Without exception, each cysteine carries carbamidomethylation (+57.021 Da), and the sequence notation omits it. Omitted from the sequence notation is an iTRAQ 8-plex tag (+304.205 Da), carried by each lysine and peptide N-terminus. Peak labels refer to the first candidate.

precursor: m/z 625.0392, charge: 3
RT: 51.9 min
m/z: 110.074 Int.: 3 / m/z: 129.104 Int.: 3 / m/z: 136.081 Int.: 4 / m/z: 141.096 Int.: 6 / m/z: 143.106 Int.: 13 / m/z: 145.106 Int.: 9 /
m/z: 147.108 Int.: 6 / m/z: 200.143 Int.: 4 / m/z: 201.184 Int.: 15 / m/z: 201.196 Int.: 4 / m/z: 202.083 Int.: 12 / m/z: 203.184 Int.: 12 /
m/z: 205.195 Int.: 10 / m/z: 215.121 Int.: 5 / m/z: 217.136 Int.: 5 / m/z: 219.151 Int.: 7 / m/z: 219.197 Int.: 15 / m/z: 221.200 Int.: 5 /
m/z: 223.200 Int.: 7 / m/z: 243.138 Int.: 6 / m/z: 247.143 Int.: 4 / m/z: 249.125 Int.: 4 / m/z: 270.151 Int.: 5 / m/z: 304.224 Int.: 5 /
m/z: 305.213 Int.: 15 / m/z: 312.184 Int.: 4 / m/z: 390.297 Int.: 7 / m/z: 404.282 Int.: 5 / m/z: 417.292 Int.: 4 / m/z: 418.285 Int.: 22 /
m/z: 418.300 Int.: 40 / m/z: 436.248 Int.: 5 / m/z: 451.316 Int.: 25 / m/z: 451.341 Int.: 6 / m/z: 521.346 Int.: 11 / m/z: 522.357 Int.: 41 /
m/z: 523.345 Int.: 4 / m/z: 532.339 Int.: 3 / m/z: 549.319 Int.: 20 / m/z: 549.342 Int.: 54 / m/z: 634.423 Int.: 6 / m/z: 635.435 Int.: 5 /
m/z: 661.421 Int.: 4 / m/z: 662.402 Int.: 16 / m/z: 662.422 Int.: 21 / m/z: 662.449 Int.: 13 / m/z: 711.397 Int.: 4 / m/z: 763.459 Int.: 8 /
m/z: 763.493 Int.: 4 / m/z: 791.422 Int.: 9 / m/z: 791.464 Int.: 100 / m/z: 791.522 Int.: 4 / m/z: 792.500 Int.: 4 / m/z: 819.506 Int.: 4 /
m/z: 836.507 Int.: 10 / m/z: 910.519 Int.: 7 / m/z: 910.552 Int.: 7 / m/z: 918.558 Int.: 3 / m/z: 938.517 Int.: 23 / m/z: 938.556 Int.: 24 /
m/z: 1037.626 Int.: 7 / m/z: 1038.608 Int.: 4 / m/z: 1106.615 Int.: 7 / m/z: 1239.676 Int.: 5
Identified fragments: internal-SN (202.083); internal-FV-CO (219.151); internal-FV (247.143); whole tag (305.213); a1 (390.297); b1 (418.300); y1 (451.316); a2 (521.346); y2 (522.357); b2 (549.342); a3 (634.423); y3 (635.435); b3 (662.422); b4 (791.464); y5 (836.507); y6-NH3 (918.558); b5 (938.517); b7-H2O (1106.615)
Ranked matches:
1. LMLEFVSNIAK | near certain
Formula: C72[13C]14H145N19[15N]2O22S; Monoisotopic mass: 1872.1004 Da; Error: -2.5 ppm; Explained intensity: 53%; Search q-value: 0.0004; Residues whose order the peaks leave open: S7-N8

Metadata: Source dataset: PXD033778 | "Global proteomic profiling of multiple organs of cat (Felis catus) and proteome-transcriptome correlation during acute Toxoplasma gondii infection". Origin (species): Felis catus. The sample: time: 7 days post-infection. Protein cleavage by trypsin. Spectra were acquired on TripleTOF 5600.